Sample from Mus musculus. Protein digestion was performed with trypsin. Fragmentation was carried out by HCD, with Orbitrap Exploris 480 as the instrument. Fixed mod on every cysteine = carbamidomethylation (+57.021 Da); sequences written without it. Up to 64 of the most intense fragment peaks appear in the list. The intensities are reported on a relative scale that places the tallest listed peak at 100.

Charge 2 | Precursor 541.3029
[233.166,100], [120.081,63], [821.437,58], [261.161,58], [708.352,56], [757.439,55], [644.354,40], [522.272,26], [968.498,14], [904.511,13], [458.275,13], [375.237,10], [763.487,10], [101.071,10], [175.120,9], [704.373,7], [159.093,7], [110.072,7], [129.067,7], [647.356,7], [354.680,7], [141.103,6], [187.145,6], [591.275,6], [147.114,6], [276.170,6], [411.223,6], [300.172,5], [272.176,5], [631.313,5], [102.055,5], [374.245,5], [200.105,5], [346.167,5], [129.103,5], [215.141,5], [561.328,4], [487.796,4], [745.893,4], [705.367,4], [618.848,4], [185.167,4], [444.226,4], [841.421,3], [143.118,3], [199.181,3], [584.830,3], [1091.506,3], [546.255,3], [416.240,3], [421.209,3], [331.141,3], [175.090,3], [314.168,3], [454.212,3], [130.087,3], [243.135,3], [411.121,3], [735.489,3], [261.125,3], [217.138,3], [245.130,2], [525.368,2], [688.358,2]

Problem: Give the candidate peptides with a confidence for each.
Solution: LFLWM(+15.99)VTR, 0.90

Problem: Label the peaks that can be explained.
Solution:
233.166  a2
120.081  Imm-F
821.437  y6
261.161  b2
708.352  y5
757.439  y6-CH4SO
644.354  y5-CH4SO
522.272  y4
968.498  y7
904.511  y7-CH4SO
458.275  y4-CH4SO
375.237  y3
175.120  y1
159.093  Imm-W
354.680  y5^2
276.170  y2
411.223  y6^2
300.172  internal-LW
272.176  internal-LW-CO
374.245  b3
346.167  y5-NH3^2
Likely also present: GAAMIIETLGLSYHLHCFK (4+), giving b2 129.067, y1 147.114, b3 200.105, b5 444.226, y3 454.212, y4 591.275, y6 841.421, y8 1091.506